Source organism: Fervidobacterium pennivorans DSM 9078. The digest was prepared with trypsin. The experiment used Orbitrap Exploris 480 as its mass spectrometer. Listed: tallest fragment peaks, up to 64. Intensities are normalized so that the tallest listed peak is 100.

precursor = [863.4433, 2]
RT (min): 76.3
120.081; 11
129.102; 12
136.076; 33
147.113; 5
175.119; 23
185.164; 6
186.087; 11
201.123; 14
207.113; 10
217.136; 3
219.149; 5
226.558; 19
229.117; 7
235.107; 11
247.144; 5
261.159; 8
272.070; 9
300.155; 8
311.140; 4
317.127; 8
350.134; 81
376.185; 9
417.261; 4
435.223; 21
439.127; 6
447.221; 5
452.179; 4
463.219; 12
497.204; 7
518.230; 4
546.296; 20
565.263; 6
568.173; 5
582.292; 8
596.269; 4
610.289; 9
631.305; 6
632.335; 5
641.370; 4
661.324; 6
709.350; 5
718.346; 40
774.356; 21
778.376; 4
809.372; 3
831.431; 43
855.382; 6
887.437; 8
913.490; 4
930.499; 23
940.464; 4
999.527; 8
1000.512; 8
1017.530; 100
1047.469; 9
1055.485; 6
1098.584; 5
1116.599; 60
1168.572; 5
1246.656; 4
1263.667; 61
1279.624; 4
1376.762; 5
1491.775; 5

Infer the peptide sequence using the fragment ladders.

Precursor (2+) at m/z 863.4433: neutral mass 1724.872 Da.

y fragments, read from the C-terminus, starting with one water and one proton (19.018):
y1 175.119: +156.101 = R
y? 546.296: +371.177 = a stretch that the mass alone does not identify
y? 661.324: +115.028 = D
y? 718.346: +57.022 = G
y? 831.431: +113.085 = L/I
y? 930.499: +99.068 = V
y? 1017.530: +87.031 = S
y? 1116.599: +99.069 = V
y? 1263.667: +147.068 = F
y? 1376.762: +113.095 = L/I
y? 1491.775: +115.013 = D
From the last y ion up to MH+: 234.10 = maybe A + Y, or F + S, or H + P; order not shown

Reading the b ions from the N-terminus, with a proton (1.007) as the start:
b2 235.107: +234.100 = maybe A + Y, or F + S, or H + P; order not shown
b3 350.134: +115.027 = D
b4 463.219: +113.085 = L/I
b5 610.289: +147.070 = F
b6 709.350: +99.061 = V

Partial sequence: [234.100 Da]DLFVSVLGD[371.177 Da]R. I and L are not distinguished.

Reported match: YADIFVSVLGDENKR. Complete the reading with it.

- YA: calculated 234.100, observed 234.100
- ENK: calculated 371.180, observed 371.177
The whole peptide comes to 1724.873 Da, against 1724.872 measured.

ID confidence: 0.99
Peak assignments: imm. F (120.081); imm. Y (136.076); y1 (175.119); int. DI-CO (201.123); a2 (207.113); int. FV-CO (219.149); int. DI (229.117); b2 (235.107); int. FV (247.144); int. IF (261.159); int. ADI (300.155); b3 (350.134); int. DIF (376.185); a4 (435.223); int. ADIF (447.221); b4 (463.219); y4 (546.296); a5 (582.292); b5 (610.289); y11++ (632.335); y5 (661.324); b6 (709.350); y6 (718.346); b7-H2O (778.376); y7 (831.431); y8 (930.499); y9-H2O (999.527); y9-NH3 (1000.512); y9 (1017.530); y10-H2O (1098.584); y10 (1116.599); y11 (1263.667); y12 (1376.762); y13 (1491.775)